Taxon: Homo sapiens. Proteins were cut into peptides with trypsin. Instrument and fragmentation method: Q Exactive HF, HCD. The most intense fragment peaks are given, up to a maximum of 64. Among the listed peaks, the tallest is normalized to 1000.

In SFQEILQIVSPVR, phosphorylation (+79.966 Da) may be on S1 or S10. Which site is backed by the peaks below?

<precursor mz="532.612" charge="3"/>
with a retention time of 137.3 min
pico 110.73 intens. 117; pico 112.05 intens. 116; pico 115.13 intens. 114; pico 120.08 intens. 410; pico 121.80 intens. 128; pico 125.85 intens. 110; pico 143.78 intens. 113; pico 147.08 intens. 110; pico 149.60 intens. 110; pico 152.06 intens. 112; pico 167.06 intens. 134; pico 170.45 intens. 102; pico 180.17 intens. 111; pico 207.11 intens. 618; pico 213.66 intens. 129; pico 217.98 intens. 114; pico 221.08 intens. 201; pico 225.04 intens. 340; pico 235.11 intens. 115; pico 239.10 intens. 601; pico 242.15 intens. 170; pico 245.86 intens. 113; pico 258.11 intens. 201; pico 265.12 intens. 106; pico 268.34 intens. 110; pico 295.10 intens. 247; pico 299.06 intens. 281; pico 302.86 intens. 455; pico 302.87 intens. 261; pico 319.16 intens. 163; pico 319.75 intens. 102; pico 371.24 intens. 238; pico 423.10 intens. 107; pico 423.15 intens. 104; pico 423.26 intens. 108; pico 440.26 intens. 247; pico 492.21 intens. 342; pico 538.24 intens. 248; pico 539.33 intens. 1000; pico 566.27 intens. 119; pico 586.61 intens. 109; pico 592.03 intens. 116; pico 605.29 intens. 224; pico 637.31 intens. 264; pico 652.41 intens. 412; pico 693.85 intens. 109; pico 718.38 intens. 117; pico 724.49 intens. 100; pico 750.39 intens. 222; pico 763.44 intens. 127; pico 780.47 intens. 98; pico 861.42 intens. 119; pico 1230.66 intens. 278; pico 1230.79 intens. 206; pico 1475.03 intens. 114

When tested against b4 at 492.21, y4 at 538.24 and y5 at 637.31, the placement at S10 holds and the placement at S1 does not. Answer: S10 (SFQEILQIVS[Phospho]PVR).

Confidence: 99%
Identified fragments: 539.33 [y5-H3PO4] | 207.11 [a2] | 652.41 [y6-H3PO4] | 120.08 [imm. F] | 492.21 [b4] | 637.31 [y5] | 538.24 [y4] | 440.26 [y4-H3PO4] | 371.24 [y3] | 605.29 [b5] | 750.39 [y6] | 258.11 [int QE] | 242.15 [int LQ] | 319.16 [y5++] | 861.42 [y7-NH3] | 718.38 [b6] | 235.11 [b2] | 780.47 [y7-H3PO4]